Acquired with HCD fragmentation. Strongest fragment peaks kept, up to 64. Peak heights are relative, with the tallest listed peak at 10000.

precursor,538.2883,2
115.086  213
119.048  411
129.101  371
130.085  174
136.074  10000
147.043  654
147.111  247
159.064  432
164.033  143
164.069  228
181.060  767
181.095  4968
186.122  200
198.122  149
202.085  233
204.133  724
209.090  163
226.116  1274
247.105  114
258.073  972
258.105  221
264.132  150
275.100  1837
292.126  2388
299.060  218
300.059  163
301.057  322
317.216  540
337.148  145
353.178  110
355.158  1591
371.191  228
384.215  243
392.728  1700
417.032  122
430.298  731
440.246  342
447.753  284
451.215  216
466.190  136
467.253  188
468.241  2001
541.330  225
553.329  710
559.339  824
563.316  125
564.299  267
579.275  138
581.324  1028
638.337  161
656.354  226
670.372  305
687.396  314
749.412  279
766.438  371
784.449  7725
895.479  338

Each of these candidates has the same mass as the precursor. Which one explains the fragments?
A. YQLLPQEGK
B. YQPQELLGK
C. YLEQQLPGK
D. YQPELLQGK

Selected: B, YQPQELLGK.

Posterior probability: 99%
Peak identities:
m/z 147.111: y1
m/z 204.133: y2
m/z 317.216: y3
m/z 430.298: y4
m/z 559.339: y5
m/z 687.396: y6
m/z 784.449: y7
m/z 392.728: y7++
m/z 292.126: b2
m/z 129.101: y1-H2O
m/z 130.085: y1-NH3
m/z 186.122: y2-H2O
m/z 541.330: y5-H2O
m/z 670.372: y6-NH3
m/z 766.438: y7-H2O
m/z 384.215: y7-NH3++
m/z 895.479: y8-NH3
m/z 447.753: y8-H2O++
m/z 275.100: b2-NH3
m/z 264.132: a2
m/z 198.122: int. QP-CO
m/z 226.116: int. QP
m/z 258.105: int. QE
m/z 337.148: int. PQE-H2O
m/z 353.178: int. QEL-H2O
m/z 355.158: int. PQE
m/z 371.191: int. QEL
m/z 468.241: int. PQEL
m/z 581.324: int. PQELL
m/z 136.074: Y immonium